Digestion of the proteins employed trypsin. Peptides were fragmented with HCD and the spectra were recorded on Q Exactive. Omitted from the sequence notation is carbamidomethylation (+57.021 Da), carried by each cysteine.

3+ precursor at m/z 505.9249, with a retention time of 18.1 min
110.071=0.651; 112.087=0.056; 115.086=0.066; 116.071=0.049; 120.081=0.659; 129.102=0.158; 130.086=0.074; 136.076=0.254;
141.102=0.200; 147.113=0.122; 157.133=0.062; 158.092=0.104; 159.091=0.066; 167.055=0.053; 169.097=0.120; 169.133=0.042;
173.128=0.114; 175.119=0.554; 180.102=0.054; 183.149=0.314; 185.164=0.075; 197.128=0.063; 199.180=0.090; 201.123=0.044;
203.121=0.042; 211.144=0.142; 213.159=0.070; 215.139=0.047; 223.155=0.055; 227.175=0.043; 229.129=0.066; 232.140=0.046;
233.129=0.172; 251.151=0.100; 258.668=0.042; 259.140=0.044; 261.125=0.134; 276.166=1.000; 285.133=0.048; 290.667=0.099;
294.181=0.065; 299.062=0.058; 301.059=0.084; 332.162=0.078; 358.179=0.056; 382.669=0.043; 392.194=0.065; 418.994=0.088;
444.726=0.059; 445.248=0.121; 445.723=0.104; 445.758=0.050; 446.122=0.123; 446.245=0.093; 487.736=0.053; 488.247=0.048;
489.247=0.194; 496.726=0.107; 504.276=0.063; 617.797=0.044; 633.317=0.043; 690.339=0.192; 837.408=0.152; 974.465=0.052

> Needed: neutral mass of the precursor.
1514.753 Da, from (m/z − 1.00728) × 3.

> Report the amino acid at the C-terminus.
Arginine, R.

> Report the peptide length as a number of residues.
13 residues long.

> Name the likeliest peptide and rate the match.
  APIMLHYGELDTR: 99%

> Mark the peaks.
276.166: y2, 110.071: imm(H), 175.119: y1, 136.076: imm(Y), 141.102: a2, 690.339: y6, 169.097: b2, 158.092: y1-17, 504.276: y4, 112.087: imm(R-17), 259.140: y2-17, 617.797: y10^2, 633.317: y5

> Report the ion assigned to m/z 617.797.
Peak m/z 617.797 -> y10^2: the last 10 residues (MLHYGELDTR), charge 2+.